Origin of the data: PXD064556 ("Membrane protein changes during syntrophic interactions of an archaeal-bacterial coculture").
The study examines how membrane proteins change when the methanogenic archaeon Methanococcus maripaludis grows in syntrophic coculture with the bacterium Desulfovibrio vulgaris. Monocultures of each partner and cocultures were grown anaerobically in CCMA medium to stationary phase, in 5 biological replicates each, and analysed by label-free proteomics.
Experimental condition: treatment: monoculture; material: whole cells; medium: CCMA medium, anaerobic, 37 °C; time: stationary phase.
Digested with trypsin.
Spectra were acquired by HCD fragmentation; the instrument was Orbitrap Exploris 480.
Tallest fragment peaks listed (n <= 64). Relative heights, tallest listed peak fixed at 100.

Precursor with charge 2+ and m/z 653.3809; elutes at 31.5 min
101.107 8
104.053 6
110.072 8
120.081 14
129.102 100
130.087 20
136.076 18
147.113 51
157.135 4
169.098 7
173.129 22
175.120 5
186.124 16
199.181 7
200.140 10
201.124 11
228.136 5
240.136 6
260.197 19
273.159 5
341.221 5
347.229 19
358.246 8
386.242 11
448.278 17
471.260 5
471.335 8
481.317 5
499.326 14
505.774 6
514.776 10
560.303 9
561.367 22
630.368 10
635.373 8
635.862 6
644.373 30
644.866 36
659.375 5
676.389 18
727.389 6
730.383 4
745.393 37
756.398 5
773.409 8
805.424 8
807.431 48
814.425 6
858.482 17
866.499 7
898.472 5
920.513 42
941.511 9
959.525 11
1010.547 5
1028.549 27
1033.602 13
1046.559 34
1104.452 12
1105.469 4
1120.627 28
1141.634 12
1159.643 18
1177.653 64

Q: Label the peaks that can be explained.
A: y1+ +K = 147.113, y2+ +I = 260.197, y3+ +S = 347.229, y4+ +T = 448.278, y5+ +I = 561.367, y6+ +D = 676.389, y7+ +M = 807.431, y8+ +L = 920.513, y9+ +L = 1033.602, y10+ +S = 1120.627, y11+ +G = 1177.653, b2+ +KG = 186.124, b3+ +S = 273.159, b4+ +L = 386.242, b5+ +L = 499.326, b6+ +M = 630.368, b7+ +D = 745.393, b8+ +I = 858.482, b9+ +T = 959.525, b10+ +S = 1046.559, b11+ +I = 1159.643, y1-H2O+ = 129.102, y1-NH3+ = 130.087, b2-NH3+ = 169.098, b5-H2O+ = 481.317, b7-H2O+ = 727.389, b9-H2O+ = 941.511, b9-H2O++ = 471.260, b10-H2O+ = 1028.549, b10-H2O++ = 514.776, b11-H2O+ = 1141.634, a1+ = 101.107, a4+ = 358.246, prec-H2O++ = 644.373, prec-NH3++ = 644.866, internal SL-CO = 173.129, internal SL = 201.124, imm M = 104.053

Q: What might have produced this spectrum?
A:
1) KGSLLMDITSIK, 99%

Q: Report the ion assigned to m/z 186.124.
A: m/z 186.124 represents b2+, namely the first 2 residues (KG), charge 1+.

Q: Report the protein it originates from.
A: Prephenate dehydrogenase (tyrA, Q6LX39, Methanococcus maripaludis), residues 84 to 95.

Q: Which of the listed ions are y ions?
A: y1, y2, y3, y4, y5, y6, y7, y8, y9, y10 and y11.